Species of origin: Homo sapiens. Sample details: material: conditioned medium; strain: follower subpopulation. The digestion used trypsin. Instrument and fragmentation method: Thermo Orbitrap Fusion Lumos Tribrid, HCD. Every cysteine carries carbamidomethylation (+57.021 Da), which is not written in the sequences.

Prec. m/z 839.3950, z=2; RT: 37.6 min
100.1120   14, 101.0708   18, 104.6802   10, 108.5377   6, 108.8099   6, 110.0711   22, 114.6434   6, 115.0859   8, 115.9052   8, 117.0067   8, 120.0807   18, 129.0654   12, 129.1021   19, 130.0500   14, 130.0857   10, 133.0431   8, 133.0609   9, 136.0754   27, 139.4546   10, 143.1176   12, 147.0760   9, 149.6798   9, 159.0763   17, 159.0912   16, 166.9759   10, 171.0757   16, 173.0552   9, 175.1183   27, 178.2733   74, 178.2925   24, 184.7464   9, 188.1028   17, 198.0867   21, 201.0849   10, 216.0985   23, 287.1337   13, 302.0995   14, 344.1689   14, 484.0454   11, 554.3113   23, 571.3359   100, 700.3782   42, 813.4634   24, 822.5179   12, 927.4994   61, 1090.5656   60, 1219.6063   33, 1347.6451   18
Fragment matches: y_1 (175.12); y_4 (571.34); y_5 (700.38); y_6 (813.46); y_7 (927.50); y_8 (1090.57); y_9 (1219.61); y_11 (1347.65); b_2 (216.10); y_2-NH3 (344.17); y_4-NH3 (554.31); b_2-H2O (198.09); a_2 (188.10); internal-GA-CO (101.07); internal-GA (129.07); internal-DG (173.06); internal-AE (201.08); Y immonium (136.08); W immonium (159.09)
Candidates:
- NTDGAEYNIEPLWR (confidence 0.99)
Molecular formula: C74H108N20O25
Monoisotopic mass: 1676.7794 Da
Protein: Disintegrin and metalloproteinase domain-containing protein 17 (ADAM17, P78536)
Protein positions: 141-154
Specificity: one end was not made by the enzyme
Stretches of unproven order: N1-T2, G4-A5, P11-W13